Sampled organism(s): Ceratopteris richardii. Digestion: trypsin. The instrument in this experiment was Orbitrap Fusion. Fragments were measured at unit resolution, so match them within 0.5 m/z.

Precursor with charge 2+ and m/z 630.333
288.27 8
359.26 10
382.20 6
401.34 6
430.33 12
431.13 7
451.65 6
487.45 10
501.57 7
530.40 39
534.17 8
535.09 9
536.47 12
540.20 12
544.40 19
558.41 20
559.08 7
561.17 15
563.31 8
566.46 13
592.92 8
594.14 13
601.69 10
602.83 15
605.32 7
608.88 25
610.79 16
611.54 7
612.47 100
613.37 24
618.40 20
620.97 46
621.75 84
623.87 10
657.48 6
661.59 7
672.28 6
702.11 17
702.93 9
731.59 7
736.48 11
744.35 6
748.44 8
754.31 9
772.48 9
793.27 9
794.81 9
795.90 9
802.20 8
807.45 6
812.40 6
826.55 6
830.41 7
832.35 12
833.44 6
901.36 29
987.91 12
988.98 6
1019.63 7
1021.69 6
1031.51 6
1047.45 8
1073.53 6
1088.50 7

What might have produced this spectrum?
ATSVEDVQAAIR
Estimated confidence: almost certain

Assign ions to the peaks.
288.27 [y2], 359.26 [y3 or b4], 430.33 [y4], 540.20 [y5-H2O], 544.40 [y10 2+], 558.41 [y5], 621.75 [prec-H2O 2+], 657.48 [y6], 754.31 [y7-H2O], 772.48 [y7], 812.40 [b8-H2O], 830.41 [b8], 901.36 [y8 or b9]

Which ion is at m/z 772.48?
The peak at m/z 772.48 is y7: the last 7 residues (DVQAAIR), charge 1+.

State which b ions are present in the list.
b8.

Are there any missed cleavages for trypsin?
Missed sites: 0.

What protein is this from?
FAD-binding PCMH-type domain-containing protein (KP509_10G012600, A0A8T2TZ37), residues 140 to 151.